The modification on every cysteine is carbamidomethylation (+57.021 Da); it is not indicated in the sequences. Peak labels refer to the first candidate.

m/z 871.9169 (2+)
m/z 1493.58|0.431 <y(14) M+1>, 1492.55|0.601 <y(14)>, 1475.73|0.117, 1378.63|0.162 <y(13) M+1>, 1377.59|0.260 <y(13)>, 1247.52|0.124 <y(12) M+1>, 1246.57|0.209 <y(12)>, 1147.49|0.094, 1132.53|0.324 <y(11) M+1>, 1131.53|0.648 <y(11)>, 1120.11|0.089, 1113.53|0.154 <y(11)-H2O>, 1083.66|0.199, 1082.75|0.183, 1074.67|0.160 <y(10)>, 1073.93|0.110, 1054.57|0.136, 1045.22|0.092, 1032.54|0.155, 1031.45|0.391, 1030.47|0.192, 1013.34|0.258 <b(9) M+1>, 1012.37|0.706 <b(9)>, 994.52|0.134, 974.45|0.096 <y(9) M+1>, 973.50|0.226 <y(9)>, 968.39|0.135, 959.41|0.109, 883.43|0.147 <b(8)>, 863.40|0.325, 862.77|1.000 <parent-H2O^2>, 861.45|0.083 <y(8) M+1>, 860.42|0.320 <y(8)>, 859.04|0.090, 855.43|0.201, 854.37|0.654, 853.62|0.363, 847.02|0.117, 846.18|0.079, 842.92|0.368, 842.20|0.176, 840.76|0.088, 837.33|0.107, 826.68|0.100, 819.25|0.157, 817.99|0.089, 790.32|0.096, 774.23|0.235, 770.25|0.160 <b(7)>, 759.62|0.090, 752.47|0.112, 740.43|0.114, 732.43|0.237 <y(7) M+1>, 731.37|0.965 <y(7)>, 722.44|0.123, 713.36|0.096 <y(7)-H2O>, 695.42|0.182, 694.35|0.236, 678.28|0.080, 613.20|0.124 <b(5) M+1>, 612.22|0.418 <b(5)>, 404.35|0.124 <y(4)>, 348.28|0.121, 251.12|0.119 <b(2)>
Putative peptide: HLDMDGTLEPTEGTVK (0.99)
Modified residues: none; Elemental formula: C73H119N19O28S; Cleavages seen: 9 of 15; Precursor neutral mass: 1741.819 Da; Order not shown by the fragments: H1-L2, P10-E12, G13-K16

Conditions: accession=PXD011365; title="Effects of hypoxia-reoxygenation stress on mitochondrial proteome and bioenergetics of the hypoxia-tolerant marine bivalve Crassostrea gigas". Taxon: Magallana gigas. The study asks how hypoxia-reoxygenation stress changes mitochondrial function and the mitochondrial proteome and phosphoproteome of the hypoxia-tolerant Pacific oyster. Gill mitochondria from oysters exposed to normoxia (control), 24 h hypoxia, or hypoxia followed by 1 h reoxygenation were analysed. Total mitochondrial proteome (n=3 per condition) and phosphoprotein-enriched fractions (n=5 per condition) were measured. Experimental condition: material: gill mitochondria; extract: phosphoprotein-enriched mitochondrial proteins. Enzyme used for proteolysis: trypsin. MS2 resolution: low (0.5 m/z tolerance).